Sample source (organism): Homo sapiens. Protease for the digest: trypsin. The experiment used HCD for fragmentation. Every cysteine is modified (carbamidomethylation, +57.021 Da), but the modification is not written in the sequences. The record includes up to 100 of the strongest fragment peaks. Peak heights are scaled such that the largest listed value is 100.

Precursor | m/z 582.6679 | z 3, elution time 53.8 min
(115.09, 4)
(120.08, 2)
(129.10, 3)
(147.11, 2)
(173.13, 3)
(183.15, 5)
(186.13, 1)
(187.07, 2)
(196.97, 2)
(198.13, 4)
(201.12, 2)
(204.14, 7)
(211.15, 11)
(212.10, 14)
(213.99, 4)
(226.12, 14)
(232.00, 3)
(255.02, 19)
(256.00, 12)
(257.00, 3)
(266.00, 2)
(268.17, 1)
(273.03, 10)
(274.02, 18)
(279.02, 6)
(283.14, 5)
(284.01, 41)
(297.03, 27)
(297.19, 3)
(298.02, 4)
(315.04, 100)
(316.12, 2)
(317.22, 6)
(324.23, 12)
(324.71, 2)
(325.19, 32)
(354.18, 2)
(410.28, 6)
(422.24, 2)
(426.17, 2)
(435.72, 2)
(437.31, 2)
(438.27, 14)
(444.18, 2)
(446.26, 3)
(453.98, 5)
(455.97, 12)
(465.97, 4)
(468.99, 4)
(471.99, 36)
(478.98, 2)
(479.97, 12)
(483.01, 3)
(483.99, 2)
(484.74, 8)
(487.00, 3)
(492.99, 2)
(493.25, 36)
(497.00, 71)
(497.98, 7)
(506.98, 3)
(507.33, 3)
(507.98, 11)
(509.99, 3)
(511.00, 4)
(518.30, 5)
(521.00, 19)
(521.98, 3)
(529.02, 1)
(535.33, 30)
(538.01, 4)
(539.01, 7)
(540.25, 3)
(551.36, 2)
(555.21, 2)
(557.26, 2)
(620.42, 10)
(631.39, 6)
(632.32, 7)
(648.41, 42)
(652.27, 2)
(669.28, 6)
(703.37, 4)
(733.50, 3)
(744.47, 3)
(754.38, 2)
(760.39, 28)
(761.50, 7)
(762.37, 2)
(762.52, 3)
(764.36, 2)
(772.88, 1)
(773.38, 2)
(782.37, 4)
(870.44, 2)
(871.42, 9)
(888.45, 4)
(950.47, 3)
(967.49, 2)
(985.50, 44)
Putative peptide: PIIPNLLPQGAGEEIGK 99%
PTMs: none | Theoretical neutral mass: 1744.9723 Da | Error: +5.5 ppm | From protein: Protocadherin beta-5 (PCDHB5, Q9Y5E4) | Residues: 768-784 | Protein's organism: Homo sapiens
What each peak is: 129.10: y1-H2O, 147.11: y1, 183.15: a2, 186.13: y2-H2O, 204.14: y2, 211.15: b2, 283.14: internal-PQG, 316.12: internal-GEE, 317.22: y3, 324.23: b3, 325.19: internal-IPN, 354.18: internal-PQGA, 435.72: y9-H2O^2, 438.27: internal-IIPN, 446.26: y4, 484.74: y10-NH3^2, 493.25: y10^2, 507.33: a5, 518.30: b5-NH3, 535.33: b5, 540.25: internal-PQGAGE, 620.42: a6, 631.39: b6-NH3, 632.32: y6, 648.41: b6, 703.37: y7, 733.50: a7, 744.47: b7-NH3, 760.39: y8, 761.50: b7, 870.44: y9-H2O, 871.42: y9-NH3, 888.45: y9, 967.49: y10-H2O, 985.50: y10